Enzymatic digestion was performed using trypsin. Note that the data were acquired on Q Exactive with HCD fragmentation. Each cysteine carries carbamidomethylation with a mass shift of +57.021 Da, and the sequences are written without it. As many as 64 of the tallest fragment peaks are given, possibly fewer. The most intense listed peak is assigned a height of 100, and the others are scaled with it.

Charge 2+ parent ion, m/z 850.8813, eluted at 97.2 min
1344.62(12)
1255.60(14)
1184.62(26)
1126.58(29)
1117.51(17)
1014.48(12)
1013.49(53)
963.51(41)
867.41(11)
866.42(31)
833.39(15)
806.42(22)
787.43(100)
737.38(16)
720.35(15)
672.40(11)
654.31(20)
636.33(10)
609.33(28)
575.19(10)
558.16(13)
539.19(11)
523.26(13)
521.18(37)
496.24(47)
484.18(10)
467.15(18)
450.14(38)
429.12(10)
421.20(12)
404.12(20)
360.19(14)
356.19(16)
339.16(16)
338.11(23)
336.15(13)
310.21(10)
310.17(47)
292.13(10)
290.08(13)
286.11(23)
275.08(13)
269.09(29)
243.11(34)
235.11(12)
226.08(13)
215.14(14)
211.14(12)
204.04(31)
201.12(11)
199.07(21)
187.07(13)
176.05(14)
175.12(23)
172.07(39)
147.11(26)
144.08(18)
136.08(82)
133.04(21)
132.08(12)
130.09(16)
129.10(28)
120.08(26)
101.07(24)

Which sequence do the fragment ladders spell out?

The neutral mass of the precursor (m/z 850.8813, 2+) is 1699.748 Da.

In the y series, reading runs from the C-terminus and begins at water plus a proton (19.018):
y1 147.11: +128.09 = K
y2 310.17: +163.06 = Y
y(n) 496.24: +186.07 = a gap that fits W, or A + D, or E + G (order open)
y(n) 609.33: +113.09 = L/I
y(n) 737.38: +128.05 = Q
y(n) 866.42: +129.04 = E
y(n) 1013.49: +147.07 = F
y(n) 1126.58: +113.09 = L/I
Step from the final y ion to the whole peptide (MH+): 574.18 = a gap of unknown composition

From a start of one proton (1.007), the b ions read from the N-terminal end:
b(n) 172.07: +171.06 = a gap that fits G + N (order open)
b(n) 286.11: +114.04 = N
b(n) 575.19: +289.08 = a gap that fits C(+57.02) + E (order open)

These singly charged ions give only part of the sequence: [171.06]N[289.08]LFEQL[186.07]YK. Read L as L or I.

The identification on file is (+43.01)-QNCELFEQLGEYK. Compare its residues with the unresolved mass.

(+43.01)-Q accounts for the 171.06 gap (calc. 171.064).
C(+57.02)E accounts for the 289.08 gap (calc. 289.073).
GE accounts for the 186.07 gap (calc. 186.064).
Calculated mass 1699.751 Da; observed 1699.748 Da.

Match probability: 85%
Peak identities:
- immonium Q, 101.07
- immonium F, 120.08
- y1-H2O, 129.10
- y1-NH3, 130.09
- immonium C(cam), 133.04
- immonium Y, 136.08
- a1, 144.08
- y1, 147.11
- b1, 172.07
- int(GE), 187.07
- b2-NH3, 269.09
- int(NC), 275.08
- b2, 286.11
- int(CE), 290.08
- y2, 310.17
- y6-H2O++, 360.19
- int(NCE), 404.12
- y3-H2O, 421.20
- b3-NH3, 429.12
- y4, 496.24
- b4-NH3, 558.16
- b4, 575.19
- y5, 609.33
- y6-NH3, 720.35
- y6, 737.38
- y7, 866.42
- y8, 1013.49
- y9, 1126.58